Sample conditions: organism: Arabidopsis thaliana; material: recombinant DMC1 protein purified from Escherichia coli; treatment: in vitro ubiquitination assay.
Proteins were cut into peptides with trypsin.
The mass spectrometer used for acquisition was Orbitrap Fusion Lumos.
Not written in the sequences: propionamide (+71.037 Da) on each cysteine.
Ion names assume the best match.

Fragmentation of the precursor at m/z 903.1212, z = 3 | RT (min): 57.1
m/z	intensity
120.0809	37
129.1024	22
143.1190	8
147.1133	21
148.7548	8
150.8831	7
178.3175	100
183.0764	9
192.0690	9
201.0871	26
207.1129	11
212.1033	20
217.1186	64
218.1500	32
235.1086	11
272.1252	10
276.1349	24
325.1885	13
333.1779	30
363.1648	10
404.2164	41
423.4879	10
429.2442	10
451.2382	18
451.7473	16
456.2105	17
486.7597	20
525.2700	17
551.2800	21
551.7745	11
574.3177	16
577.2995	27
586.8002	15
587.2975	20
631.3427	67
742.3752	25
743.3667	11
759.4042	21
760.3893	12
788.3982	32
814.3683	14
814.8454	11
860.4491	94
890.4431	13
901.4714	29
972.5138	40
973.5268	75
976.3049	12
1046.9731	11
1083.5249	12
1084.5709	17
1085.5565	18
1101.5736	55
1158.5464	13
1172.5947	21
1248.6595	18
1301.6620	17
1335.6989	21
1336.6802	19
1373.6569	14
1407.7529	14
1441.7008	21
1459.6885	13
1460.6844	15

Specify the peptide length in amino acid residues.
Length: 26 residues.

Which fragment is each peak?
y1 (147.1133); y2 (218.1500); y3 (333.1779); y4 (404.2164); y6 (574.3177); y7 (631.3427); y8 (759.4042); y9 (860.4491); y10 (973.5268); y12 (1248.6595); y13 (1335.6989); b5 (577.2995); b7 (788.3982); b8 (901.4714); b8++ (451.2382); b9 (972.5138); b9++ (486.7597); b10 (1101.5736); b10++ (551.2800); b11 (1172.5947); b11++ (586.8002); b12 (1301.6620); b14 (1459.6885); y1-H2O (129.1024); y8-NH3 (742.3752); y11-NH3 (1084.5709); b14-H2O (1441.7008); int. AE-H2O (183.0764); int. AE (201.0871); int. SF-CO (207.1129); int. PN (212.1033); int. SF (235.1086); int. AEA (272.1252); int. FQ (276.1349); int. PNL (325.1885); int. SFQ (363.1648); int. PNLAE (525.2700); F immonium (120.0809); b11++ 13C (587.2975); b14 13C (1460.6844)

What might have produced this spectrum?
KVYDAPNLAEAEASFQITQGGIADAK, 90%

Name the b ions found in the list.
b5, b7, b8, b9, b10, b11, b12 and b14.

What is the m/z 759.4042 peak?
The peak at m/z 759.4042 is y8: the last 8 residues (QGGIADAK), charge 1+.

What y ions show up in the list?
y1, y2, y3, y4, y6, y7, y8, y9, y10, y12 and y13.